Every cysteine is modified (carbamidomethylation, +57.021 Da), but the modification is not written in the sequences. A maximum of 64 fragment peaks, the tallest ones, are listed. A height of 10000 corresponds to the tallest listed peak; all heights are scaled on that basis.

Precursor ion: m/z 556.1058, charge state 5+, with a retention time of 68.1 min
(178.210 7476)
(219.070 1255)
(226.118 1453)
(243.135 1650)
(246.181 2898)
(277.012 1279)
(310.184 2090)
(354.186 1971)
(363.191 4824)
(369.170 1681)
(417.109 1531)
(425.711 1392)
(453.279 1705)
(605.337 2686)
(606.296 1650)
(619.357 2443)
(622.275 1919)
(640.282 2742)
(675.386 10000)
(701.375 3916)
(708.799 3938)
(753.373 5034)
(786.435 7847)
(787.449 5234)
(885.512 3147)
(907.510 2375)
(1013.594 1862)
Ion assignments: y2+ = 246.181 | y7+ = 787.449 | y12++ = 701.375 | y14++ = 786.435 | y15++ = 907.510 | y15+++ = 605.337 | y17+++ = 675.386 | b7+ = 606.296 | b8+ = 753.373 | b9++ = 425.711 | int LE = 243.135 | int PLK[GG] = 453.279
Suggested sequence: LGGHGPSFPLK[GG]GITEQQKEGLEIVK, probability 90%
Mods: a diglycine remnant of ubiquitin on K11 | Molecular formula: C124H202N34O38 | Mass error: +0.2 ppm | Matched intensity: 54% | Bonds covered: 8 of 24 | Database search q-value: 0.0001 | Source protein: X-ray repair cross-complementing protein 5 (XRCC5, P13010) | Species: Homo sapiens | Measured neutral mass: 2775.493 Da

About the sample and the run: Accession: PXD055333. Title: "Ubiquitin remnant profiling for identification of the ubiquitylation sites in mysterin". Sample source (organism): Homo sapiens. Experimental condition: strain: HEK293T; material: cells; genotype: mysterin RZ finger mutant (H4509A) overexpression; extract: K-ε-GG ubiquitin remnant peptide enrichment. Digestion protease: trypsin. Instrument = Orbitrap Fusion Lumos; fragmentation = HCD.